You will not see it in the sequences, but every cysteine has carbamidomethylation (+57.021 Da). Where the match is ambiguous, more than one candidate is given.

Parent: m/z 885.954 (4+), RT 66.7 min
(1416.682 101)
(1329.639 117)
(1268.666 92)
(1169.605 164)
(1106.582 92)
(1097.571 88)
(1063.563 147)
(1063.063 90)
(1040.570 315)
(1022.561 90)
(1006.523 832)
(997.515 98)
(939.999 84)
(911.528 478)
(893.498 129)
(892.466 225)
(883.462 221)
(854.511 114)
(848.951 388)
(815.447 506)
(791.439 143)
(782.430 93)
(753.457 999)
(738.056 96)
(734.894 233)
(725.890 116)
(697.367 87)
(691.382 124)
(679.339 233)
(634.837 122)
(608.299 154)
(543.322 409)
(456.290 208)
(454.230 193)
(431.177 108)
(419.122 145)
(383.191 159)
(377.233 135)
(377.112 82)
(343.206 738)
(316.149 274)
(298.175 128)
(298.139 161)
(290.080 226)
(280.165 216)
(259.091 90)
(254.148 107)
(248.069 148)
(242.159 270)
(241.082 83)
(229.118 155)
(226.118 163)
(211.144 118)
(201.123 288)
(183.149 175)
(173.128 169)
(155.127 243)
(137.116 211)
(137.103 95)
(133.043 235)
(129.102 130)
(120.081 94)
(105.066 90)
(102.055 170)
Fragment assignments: 155.127 y(1) +K[Label:13C(6)15N(2)] | 242.159 y(2) +S | 343.206 y(3) +T | 456.290 y(4) +I | 543.322 y(5) +S | 753.457 y(7) +PL | 377.233 y(7)(2+) | 854.511 y(8) +T | 911.528 y(9) +G | 1169.605 y(11) +EE | 1329.639 y(12) +C | 1416.682 y(13) +S | 254.148 b(2) +SR[Label:13C(6)15N(4)] | 383.191 b(3) +E | 608.299 b(5) +PQ | 679.339 b(6) +A | 815.447 b(7) +K[Label:13C(6)15N(2)] | 1268.666 b(11) | 634.837 b(11)(2+) | 691.382 b(12)(2+) +L | 734.894 b(13)(2+) +S | 791.439 b(14)(2+) +I | 848.951 b(15)(2+) +D | 892.466 b(16)(2+) +S | 1006.523 b(18)(2+) +LD | 1063.063 b(19)(2+) +L | 1106.582 b(20)(2+) +S | 738.056 b(20)(3+) | 137.116 y(1)-H2O | 725.890 b(13)-H2O(2+) | 782.430 b(14)-H2O(2+) | 883.462 b(16)-H2O(2+) | 939.999 b(17)-H2O(2+) | 997.515 b(18)-H2O(2+) | 1097.571 b(20)-H2O(2+) | 173.128 int LS-CO | 183.149 int PL-CO | 201.123 int LS | 211.144 int PL | 226.118 int PQ | 229.118 int LD | 241.082 int EE-H2O | 248.069 int SC | 259.091 int EE | 280.165 int PLS-H2O | 290.080 int CE | 298.139 int DLS-H2O | 298.175 int PLS | 316.149 int DLS | 377.112 int SCE | 419.122 int CEE | 431.177 int DSLD | 454.230 int PQLD | 102.055 imm E | 133.043 imm C(cam) | 1063.563 b(19)(2+) isotope
Leading candidate: SR[Label:13C(6)15N(4)]EPQAK[Label:13C(6)15N(2)]PQLDLSIDSLDLSCEEGTPLSITSK[Label:13C(6)15N(2)]
Posterior probability: 99%
Calculated monoisotopic mass: 3539.7875 Da | Explained intensity: 92% | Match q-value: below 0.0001 | Organism: Homo sapiens | Precursor neutral mass: 3539.787 Da | Stretches of unproven order: S1-R2, P4-Q5, P8-D11, L17-D18, P26-L27

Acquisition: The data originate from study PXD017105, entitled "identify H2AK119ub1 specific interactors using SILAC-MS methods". The biological material was derived from Homo sapiens. Experimental condition: strain: HEK293T; material: nuclear extract pull-down; extract: mononucleosome pull-down, in-gel digest; bait: H2AK119ub1 mononucleosome and unmodified H2A mononucleosome mixed. The peptides result from digestion with trypsin. Spectra were recorded on Q Exactive using HCD fragmentation.